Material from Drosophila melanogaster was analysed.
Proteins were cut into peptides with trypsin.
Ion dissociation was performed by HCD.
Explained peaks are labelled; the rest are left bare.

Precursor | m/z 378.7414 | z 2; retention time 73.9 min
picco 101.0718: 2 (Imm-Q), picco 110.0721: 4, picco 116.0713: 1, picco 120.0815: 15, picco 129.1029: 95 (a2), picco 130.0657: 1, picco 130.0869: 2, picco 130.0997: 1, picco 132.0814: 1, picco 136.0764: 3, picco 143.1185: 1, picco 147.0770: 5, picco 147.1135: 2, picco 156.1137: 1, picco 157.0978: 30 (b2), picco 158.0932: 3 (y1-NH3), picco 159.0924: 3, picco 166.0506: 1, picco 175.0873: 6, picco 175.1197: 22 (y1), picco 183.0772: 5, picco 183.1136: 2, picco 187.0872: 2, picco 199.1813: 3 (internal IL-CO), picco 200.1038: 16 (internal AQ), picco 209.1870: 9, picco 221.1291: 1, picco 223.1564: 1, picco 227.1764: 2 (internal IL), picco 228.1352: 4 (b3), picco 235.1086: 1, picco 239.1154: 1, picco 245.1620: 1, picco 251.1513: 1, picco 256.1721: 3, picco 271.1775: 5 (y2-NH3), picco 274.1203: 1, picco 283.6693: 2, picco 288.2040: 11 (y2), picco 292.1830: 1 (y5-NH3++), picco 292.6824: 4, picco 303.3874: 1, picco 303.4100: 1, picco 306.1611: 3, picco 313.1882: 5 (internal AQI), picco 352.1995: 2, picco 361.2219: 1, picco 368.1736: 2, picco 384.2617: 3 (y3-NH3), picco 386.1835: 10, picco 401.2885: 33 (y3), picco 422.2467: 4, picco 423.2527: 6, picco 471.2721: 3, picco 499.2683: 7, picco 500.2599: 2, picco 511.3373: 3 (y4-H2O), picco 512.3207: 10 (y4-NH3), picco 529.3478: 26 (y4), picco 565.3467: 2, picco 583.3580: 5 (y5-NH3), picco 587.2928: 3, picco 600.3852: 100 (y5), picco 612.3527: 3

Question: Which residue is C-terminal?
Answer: R, that is, arginine.

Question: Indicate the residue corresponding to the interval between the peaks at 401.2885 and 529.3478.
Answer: Here the gap is 128.0593, a match for glutamine (Q) with its residue mass of 128.0586.

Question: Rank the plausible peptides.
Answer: {"GVAQILR": 0.95}

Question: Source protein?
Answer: GH19483p (Dmel\CG9581, Q9W5W7), residues 55 to 61.

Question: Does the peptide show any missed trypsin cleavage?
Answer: No missed cleavages.